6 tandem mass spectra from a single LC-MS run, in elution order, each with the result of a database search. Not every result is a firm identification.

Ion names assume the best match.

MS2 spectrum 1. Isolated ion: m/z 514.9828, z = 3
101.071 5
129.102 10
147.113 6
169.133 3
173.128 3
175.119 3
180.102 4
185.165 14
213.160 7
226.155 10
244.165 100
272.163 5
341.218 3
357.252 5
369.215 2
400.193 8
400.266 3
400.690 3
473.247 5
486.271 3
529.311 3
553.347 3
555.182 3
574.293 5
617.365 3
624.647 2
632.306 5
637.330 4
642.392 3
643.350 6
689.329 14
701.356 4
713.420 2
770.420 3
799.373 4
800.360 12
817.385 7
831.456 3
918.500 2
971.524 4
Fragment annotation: none made
Proposed sequence: unknown

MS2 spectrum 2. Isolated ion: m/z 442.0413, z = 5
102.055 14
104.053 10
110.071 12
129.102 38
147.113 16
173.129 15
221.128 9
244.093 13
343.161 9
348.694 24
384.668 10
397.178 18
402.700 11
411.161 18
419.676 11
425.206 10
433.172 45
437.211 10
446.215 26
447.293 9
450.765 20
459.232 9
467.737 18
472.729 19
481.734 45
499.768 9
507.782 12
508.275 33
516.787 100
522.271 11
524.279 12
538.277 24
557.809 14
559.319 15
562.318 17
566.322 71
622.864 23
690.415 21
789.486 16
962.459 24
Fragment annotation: none made
Proposed sequence: no confident match

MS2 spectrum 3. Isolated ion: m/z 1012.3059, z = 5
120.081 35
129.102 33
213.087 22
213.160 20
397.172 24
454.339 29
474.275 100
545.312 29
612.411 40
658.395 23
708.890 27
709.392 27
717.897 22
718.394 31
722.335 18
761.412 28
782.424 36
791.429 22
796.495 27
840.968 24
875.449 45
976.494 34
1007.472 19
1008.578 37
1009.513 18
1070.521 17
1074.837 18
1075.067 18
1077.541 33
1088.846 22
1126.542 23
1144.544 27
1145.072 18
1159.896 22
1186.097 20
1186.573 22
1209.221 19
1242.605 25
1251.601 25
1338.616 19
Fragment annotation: none made
Proposed sequence: no peptide assigned

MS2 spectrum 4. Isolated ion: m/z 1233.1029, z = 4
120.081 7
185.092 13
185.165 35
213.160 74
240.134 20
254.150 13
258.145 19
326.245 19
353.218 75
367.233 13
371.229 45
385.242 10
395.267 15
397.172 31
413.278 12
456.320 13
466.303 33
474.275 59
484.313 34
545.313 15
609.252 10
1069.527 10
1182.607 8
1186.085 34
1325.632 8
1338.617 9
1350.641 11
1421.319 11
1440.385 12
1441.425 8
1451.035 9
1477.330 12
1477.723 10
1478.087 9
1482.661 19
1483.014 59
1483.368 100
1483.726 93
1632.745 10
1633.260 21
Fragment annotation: none made
Proposed sequence: no reliable match

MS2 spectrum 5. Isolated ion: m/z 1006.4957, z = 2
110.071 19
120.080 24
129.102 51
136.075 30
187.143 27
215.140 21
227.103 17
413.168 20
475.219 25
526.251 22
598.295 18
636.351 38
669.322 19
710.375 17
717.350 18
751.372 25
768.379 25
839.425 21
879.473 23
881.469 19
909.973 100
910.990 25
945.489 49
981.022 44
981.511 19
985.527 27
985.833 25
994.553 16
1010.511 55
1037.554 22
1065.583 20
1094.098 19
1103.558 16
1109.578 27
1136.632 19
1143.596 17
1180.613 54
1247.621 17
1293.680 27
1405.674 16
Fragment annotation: none made
Proposed sequence: unknown

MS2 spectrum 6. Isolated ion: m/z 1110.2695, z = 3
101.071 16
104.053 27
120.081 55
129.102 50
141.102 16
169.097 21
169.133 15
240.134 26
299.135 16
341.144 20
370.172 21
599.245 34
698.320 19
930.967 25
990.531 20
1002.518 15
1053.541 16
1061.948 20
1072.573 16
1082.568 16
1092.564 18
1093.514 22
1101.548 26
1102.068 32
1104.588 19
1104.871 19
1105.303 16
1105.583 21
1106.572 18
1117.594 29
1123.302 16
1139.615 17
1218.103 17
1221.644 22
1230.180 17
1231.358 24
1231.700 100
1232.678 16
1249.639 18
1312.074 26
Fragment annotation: none made
Proposed sequence: none found

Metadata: Species: Akkermansia muciniphila ATCC BAA-835. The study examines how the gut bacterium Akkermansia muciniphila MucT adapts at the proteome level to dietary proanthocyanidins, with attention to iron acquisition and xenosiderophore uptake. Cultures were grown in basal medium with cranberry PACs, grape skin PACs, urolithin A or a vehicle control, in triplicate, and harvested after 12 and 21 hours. Sample details: strain: MucT (ATCC BAA-835); material: cells; medium: basal medium; treatment: vehicle control; time: 12 h. Proteins were digested with trypsin. How were the spectra acquired? On Orbitrap Exploris 480, using HCD.